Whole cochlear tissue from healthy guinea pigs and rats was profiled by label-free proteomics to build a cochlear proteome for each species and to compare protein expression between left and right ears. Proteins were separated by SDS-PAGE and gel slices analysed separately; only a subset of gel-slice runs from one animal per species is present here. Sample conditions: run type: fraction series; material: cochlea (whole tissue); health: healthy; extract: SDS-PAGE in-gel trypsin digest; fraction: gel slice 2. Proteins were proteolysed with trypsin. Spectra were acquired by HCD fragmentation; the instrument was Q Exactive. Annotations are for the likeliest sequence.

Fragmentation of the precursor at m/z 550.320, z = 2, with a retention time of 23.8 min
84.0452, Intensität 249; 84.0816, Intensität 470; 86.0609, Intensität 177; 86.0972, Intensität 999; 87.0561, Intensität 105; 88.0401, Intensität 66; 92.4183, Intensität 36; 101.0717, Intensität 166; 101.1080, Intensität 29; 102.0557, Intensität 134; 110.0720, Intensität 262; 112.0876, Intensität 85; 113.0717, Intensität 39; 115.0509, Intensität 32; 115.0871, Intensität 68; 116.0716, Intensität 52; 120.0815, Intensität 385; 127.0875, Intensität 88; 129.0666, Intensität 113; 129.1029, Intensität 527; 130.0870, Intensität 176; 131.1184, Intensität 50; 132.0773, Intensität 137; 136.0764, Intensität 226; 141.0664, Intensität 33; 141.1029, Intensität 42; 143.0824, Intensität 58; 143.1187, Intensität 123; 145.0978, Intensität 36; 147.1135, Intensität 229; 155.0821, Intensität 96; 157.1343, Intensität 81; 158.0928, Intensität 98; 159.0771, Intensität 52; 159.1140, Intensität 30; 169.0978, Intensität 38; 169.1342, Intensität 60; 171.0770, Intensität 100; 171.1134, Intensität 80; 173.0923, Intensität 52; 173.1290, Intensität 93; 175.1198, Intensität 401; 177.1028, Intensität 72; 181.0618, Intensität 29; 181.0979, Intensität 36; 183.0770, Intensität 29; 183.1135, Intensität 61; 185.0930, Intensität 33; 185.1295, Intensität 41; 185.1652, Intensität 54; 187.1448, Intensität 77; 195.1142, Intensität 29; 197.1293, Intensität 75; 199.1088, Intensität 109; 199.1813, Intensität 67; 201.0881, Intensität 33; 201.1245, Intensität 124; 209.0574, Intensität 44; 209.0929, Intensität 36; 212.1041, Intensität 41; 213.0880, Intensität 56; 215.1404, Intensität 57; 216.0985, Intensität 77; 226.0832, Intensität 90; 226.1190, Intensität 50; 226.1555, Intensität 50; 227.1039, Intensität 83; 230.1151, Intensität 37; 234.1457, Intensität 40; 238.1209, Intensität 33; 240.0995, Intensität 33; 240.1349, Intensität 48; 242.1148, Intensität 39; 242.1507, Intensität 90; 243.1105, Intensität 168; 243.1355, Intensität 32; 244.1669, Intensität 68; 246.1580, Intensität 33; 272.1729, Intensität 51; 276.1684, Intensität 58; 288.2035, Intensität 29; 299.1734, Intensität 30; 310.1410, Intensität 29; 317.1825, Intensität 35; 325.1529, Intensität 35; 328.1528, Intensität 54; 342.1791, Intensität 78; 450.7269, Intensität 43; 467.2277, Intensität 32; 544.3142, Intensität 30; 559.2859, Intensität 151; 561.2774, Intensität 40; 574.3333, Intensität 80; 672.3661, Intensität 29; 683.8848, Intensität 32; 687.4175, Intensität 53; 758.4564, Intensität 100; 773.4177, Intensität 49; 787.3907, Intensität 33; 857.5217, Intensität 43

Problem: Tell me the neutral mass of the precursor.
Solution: From (m/z − 1.00728) × 2 we get 1098.625 Da.

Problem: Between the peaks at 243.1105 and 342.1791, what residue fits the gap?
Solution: Measured gap 99.0686 versus residue mass 99.0684: a match to valine (V).

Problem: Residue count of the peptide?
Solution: 10 residues long.

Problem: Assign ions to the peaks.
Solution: 175.1198 = y1 +R; 574.3333 = y5; 687.4175 = y6 +I; 758.4564 = y7 +A; 857.5217 = y8 +V; 243.1105 = b2 +NQ; 342.1791 = b3 +V; 158.0928 = y1-NH3; 226.0832 = b2-NH3; 325.1529 = b3-NH3; 87.0561 = a1; 299.1734 = internal-QVA; 84.0452 = imm Q-NH3; 86.0972 = imm L/I; 101.0717 = imm Q; 112.0876 = imm R-NH3

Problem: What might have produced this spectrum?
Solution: NQVAIAVTQR - 99%